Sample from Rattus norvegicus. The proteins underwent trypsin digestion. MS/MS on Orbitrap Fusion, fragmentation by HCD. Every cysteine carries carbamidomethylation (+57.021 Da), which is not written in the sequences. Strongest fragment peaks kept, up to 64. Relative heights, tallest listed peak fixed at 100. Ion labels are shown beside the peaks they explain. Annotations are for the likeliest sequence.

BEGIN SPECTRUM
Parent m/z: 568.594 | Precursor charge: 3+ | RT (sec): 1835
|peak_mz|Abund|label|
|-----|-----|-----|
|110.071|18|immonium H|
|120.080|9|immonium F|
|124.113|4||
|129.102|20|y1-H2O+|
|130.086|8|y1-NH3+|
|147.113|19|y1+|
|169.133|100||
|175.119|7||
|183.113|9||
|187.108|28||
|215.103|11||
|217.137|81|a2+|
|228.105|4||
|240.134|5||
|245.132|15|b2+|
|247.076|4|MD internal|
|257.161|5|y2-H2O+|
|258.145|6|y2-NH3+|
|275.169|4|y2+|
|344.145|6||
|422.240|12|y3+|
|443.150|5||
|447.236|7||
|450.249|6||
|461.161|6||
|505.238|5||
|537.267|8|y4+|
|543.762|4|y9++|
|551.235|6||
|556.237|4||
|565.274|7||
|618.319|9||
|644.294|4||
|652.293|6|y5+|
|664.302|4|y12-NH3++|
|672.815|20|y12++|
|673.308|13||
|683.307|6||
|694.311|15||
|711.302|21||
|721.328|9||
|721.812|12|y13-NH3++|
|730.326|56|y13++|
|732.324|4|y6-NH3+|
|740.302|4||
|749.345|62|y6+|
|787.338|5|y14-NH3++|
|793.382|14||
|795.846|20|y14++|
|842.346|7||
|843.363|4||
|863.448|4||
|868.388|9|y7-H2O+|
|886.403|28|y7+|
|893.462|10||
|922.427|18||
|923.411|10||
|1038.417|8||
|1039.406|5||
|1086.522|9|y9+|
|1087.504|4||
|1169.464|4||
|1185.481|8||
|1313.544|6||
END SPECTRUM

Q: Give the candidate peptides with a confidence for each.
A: LMDGSNSIHPDDFQK - near certain

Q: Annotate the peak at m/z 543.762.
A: It is y9++ at m/z 543.762: the last 9 residues (SIHPDDFQK), charge 2+.

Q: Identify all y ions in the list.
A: y1, y2, y3, y4, y5, y6, y7, y9, y12, y13 and y14.